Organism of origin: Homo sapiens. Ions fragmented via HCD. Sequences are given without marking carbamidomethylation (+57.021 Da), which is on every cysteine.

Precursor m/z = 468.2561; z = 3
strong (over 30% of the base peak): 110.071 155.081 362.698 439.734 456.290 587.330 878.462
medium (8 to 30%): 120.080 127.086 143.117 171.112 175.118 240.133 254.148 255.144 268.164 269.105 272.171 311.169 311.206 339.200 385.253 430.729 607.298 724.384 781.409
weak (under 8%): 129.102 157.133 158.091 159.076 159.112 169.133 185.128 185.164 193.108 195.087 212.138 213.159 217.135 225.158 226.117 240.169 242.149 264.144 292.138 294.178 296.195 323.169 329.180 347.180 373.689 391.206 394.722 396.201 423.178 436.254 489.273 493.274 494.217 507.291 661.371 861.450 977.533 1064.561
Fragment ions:
110.07  imm. H
127.09  a_2
143.12  int. GL-CO
155.08  b_2
157.13  int. LA-CO
158.09  y_1-NH3
159.08  int. AS
171.11  int. GL
175.12  y_1
185.13  int. LA
195.09  int. GH
240.17  a_3
242.15  int. GLA
254.15  int. VPG
255.14  y_2-NH3
268.16  b_3
269.11  int. HM
272.17  y_2
292.14  int. PGH
311.21  a_4
329.18  int. GLAS
339.20  b_4
362.70  y_6++
385.25  y_3
391.21  y_7++
423.18  int. PGHM
439.73  y_8++
456.29  y_4
489.27  y_9++
494.22  int. PGHMA
507.29  b_6-H2O
587.33  y_5
607.30  int. PGHMAL
724.38  y_6
781.41  y_7
878.46  y_8
977.53  y_9
1064.56  y_10
Ranking:
1) PGLASVPGHMALPR | 99%
Modifications: none | Molecular formula: C62H103N19O16S | Calculated monoisotopic mass: 1401.7551 Da | Error: -6.1 ppm | Bond coverage: 12 of 13 | From protein: Fos-related antigen 2 (FOSL2, P15408) | Observed mass: 1401.746 Da | Order not shown by the fragments: P1-G2